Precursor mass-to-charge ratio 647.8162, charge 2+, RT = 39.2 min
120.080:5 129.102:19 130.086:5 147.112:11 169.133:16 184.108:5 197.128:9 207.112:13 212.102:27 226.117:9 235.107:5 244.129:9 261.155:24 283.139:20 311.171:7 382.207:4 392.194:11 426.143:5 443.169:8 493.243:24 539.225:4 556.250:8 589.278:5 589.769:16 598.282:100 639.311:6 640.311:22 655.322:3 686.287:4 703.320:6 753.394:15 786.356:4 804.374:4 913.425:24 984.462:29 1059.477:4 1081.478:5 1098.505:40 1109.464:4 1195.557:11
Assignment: VPNAC(+57.02)LFTMNK
Confidence in the match: confident
PTMs: carbamidomethylation on C5
Elemental formula: C56H91N15O16S2
Theoretical neutral mass: 1293.6210 Da
Mass error: -2.4 ppm
Cleavages seen: 10 of 10
Ions assigned: 598.282 (y10(2+)), 1098.505 (y9), 984.462 (y8), 212.102 (int(PN)), 913.425 (y7), 261.155 (y2), 493.243 (y4), 640.311 (y5), 283.139 (int(PNA)), 129.102 (y1-H2O), 589.769 (y10-NH3(2+)), 169.133 (a2), 753.394 (y6), 147.112 (y1), 1195.557 (y10), 392.194 (y3), 197.128 (b2), 244.129 (y2-NH3), 443.169 (int(PNAC(+57.02))), 556.250 (int(PNAC(+57.02)L)), 311.171 (b3), 703.320 (int(PNAC(+57.02)LF)), 184.108 (int(PN-CO)), 1081.478 (y9-NH3), 130.086 (y1-NH3), 589.278 (y10-H2O(2+)), 120.080 (F immonium), 382.207 (b4), 655.322 (b6)

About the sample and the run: Fragmentation type: HCD. Material: synthetic peptides.